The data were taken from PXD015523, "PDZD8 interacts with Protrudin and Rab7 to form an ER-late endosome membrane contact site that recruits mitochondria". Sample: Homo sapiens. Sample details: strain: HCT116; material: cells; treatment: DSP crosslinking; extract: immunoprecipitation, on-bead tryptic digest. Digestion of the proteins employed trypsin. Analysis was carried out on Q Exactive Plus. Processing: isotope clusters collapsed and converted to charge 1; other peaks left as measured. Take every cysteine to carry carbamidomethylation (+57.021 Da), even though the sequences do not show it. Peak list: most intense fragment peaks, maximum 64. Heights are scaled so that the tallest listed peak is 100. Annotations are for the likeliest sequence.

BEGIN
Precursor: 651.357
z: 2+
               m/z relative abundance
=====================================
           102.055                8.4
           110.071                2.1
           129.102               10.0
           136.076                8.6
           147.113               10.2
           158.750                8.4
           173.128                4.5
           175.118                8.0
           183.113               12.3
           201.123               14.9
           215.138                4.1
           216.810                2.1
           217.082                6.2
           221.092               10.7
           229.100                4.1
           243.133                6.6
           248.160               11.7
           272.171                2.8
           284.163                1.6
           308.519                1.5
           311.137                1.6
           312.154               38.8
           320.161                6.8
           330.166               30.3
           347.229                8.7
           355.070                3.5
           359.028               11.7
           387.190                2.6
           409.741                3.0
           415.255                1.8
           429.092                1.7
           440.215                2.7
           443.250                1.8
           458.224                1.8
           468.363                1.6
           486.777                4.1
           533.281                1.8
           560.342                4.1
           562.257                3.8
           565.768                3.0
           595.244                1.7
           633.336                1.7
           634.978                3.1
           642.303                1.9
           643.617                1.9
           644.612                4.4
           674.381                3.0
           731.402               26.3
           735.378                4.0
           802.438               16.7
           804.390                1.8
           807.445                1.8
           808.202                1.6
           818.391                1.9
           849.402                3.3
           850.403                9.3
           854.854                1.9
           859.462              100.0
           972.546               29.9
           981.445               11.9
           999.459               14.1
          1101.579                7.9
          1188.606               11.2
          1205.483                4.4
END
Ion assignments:
y1 +K	147.11
y2 +T	248.16
y3 +V	347.23
y6 +GGV	560.34
y7 +N	674.38
y8 +G	731.40
y9 +A	802.44
y10 +G	859.46
y11 +L	972.55
y11++	486.78
y12 +E	1101.58
y13 +S	1188.61
b2 +IS	201.12
b3 +E	330.17
b4 +L	443.25
y1-H2O	129.10
b2-H2O	183.11
b3-H2O	312.15
a2	173.13
a4	415.26
internal EL-CO	215.14
internal SE	217.08
internal EL	243.13
internal SELG	387.19
E immonium	102.06
Peptide: ISELGAGNGGVVTK [99%]
Calculated monoisotopic mass: 1300.6987 Da
Matched intensity: 70%
Backbone bonds with an ion: 11 of 13
From protein: Dual specificity mitogen-activated protein kinase kinase 2 (MAP2K2, P36507)
Protein positions: 75-88
Species: Homo sapiens
Precursor neutral mass: 1300.699 Da
Order not fixed by the main ion series: G9-V11